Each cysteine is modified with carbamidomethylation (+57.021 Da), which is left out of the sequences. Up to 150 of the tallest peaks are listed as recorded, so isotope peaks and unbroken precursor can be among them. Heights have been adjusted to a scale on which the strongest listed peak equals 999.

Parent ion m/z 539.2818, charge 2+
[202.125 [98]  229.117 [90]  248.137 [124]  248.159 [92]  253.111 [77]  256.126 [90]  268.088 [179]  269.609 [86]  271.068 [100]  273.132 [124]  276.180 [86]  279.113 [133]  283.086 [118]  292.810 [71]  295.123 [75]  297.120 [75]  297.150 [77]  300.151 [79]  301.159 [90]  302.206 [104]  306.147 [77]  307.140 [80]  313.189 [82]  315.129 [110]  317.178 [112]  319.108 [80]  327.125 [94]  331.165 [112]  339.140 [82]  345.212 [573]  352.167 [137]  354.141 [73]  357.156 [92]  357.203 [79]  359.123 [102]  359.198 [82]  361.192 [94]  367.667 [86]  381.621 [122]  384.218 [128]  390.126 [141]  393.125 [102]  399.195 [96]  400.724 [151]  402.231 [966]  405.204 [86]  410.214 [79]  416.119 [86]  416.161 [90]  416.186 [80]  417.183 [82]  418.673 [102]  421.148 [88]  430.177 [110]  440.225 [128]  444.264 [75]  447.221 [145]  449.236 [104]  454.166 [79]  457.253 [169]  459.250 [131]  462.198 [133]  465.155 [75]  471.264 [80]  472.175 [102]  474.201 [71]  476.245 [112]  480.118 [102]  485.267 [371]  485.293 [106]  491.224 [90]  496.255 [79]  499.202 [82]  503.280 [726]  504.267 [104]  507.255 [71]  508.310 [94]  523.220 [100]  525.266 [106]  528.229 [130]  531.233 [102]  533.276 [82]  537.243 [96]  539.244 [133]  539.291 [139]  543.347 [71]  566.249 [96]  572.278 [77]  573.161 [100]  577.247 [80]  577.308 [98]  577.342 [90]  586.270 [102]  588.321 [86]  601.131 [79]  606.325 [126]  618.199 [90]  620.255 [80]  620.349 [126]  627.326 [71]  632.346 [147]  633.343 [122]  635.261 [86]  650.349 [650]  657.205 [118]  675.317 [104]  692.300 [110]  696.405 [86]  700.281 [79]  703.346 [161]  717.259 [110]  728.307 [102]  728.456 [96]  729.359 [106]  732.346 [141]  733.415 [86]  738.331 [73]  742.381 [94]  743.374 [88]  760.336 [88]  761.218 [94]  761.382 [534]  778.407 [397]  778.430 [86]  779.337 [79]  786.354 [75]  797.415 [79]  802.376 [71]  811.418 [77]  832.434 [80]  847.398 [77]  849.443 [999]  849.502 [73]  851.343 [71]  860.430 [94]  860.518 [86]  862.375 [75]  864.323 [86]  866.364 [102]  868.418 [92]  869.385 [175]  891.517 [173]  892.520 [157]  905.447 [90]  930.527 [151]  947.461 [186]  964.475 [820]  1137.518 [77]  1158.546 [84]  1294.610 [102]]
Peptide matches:
  LDAQFTGPTK, 99%
Mods: none
Chemical formula: C48H76N12O16
Mass error: -1.1 ppm
Matched intensity: 34%
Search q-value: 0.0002
Ions assigned:
ion	m/z
b2+	229.117
y2+	248.159
internal TGP	256.126
b3+	300.151
internal DAQ	315.129
y3+	345.212
y4-H2O+	384.218
y4+	402.231
internal DAQF	462.198
y5-H2O+	485.267
y5+	503.280
y6+	650.349
y7-NH3+	761.382
y7+	778.407
y8+	849.443
y9+	964.475

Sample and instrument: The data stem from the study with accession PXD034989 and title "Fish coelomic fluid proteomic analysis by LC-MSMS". The proteins were cleaved with trypsin. Instrument: timsTOF Pro.